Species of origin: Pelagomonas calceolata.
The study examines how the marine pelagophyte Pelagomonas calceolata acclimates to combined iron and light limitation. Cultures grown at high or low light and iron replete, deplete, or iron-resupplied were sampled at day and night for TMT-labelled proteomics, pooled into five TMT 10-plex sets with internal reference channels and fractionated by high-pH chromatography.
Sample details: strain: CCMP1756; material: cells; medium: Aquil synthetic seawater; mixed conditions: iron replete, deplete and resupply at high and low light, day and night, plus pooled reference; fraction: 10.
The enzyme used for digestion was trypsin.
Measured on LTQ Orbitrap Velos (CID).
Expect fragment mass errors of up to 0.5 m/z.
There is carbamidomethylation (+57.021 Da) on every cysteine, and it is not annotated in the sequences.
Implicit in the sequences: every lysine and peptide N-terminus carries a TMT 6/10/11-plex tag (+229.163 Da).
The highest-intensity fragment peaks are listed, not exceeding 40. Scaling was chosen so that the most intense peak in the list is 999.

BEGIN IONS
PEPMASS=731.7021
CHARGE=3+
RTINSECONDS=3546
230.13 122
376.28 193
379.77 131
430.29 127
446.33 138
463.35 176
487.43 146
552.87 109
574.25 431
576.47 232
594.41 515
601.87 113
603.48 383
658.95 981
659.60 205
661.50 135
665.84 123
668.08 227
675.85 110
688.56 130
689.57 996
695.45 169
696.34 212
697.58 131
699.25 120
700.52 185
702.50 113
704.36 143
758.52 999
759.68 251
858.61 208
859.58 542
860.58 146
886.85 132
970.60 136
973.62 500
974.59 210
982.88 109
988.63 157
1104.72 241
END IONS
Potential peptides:
1) LEADSLDMTETPSQGTLR [secure]
Modifications: only the fixed ones; Molecular formula: C88[13C]4H154N23[15N]O35S; Theoretical neutral mass: 2192.0834 Da; Precursor error: +0.5 ppm; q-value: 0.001; From protein: STAS domain-containing protein (PECAL_4P20290, A0A8J2SWP3); Residues the ladder does not order: L1-L6, G15-R18
Annotation: [(446.33, "y4+"), (574.25, "y5+ +Q"), (661.50, "y6+ +S"), (758.52, "y7+ +P"), (379.77, "y7++"), (859.58, "y8+ +T"), (988.63, "y9+ +E"), (858.61, "b6+"), (973.62, "b7+ +D"), (1104.72, "b8+ +M"), (603.48, "b9++ +T"), (668.08, "b10++ +E"), (970.60, "y9-H2O+"), (601.87, "y11-H2O++"), (594.41, "b9-H2O++"), (658.95, "b10-H2O++"), (759.68, "y7+ isotope"), (860.58, "y8+ isotope"), (974.59, "b7+ isotope")]